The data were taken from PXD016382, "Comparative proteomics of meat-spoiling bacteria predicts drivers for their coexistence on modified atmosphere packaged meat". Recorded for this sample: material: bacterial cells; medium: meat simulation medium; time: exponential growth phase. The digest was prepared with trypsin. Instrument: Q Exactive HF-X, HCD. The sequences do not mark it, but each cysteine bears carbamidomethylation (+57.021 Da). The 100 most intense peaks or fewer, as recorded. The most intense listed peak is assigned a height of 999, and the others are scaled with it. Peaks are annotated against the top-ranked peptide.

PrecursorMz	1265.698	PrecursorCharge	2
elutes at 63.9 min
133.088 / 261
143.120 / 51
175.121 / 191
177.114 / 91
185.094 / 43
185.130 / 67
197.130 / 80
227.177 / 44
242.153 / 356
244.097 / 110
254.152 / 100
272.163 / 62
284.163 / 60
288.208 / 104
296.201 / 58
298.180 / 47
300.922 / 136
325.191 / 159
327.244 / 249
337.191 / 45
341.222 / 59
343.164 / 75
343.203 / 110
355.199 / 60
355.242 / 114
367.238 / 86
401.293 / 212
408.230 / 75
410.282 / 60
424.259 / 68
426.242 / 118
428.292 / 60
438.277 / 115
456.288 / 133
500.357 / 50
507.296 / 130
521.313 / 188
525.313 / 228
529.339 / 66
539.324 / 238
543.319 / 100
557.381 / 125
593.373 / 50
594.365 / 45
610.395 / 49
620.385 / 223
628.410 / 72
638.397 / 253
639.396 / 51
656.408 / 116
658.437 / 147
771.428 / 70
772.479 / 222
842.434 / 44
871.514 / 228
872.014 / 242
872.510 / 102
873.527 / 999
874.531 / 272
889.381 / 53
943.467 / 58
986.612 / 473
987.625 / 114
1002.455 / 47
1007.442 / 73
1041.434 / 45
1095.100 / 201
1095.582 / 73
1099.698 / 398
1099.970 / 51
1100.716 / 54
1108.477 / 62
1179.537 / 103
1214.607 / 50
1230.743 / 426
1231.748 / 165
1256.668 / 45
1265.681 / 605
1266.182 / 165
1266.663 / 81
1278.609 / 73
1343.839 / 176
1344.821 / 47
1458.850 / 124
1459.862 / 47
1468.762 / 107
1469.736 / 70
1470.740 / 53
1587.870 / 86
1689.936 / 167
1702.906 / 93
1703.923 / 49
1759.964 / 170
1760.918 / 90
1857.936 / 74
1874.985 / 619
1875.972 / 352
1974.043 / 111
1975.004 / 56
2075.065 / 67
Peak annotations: {"175.121": "y1 +R", "288.208": "y2 +I", "401.293": "y3 +I", "500.357": "y4 +V", "557.381": "y5 +G", "658.437": "y6 +T", "772.479": "y7 +N", "873.527": "y8 +T", "986.612": "y9 +I", "1099.698": "y10 +L", "1230.743": "y11 +M", "1343.839": "y12 +I", "1458.850": "y13 +D", "1702.906": "y15 +DE", "1759.964": "y16 +G", "1874.985": "y17 +N(deam)", "1974.043": "y18 +V", "2075.065": "y19 +T", "185.130": "b2 +LA", "242.153": "b3 +G", "355.242": "b4 +L", "456.288": "b5 +T", "656.408": "b7 +TV", "771.428": "b8 +N(deam)", "1857.936": "y17-NH3", "438.277": "b5-H2O", "539.324": "b6-H2O", "638.397": "b7-H2O", "327.244": "a4", "428.292": "a5", "628.410": "a7", "1256.668": "prec-H2O++", "227.177": "int. LI", "254.152": "int. GLT-H2O", "272.163": "int. GLT", "343.203": "int. AGLT", "639.396": "b7-H2O M+1", "874.531": "y8 M+1", "1231.748": "y11 M+1", "1459.862": "y13 M+1", "1703.923": "y15 M+1"}
Possible peptides: {"LAGLTTVN(deam)GDEDIMLITNTGVIIR": 0.98}
Mods: deamidation on N8; Formula: C109H188N28O38S; Share of listed intensity explained: 54%; Bonds covered: 21 of 23; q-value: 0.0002; Organism: Carnobacterium divergens; Observed mass: 2529.381 Da; Order taken from the database: L1-A2, D10-E11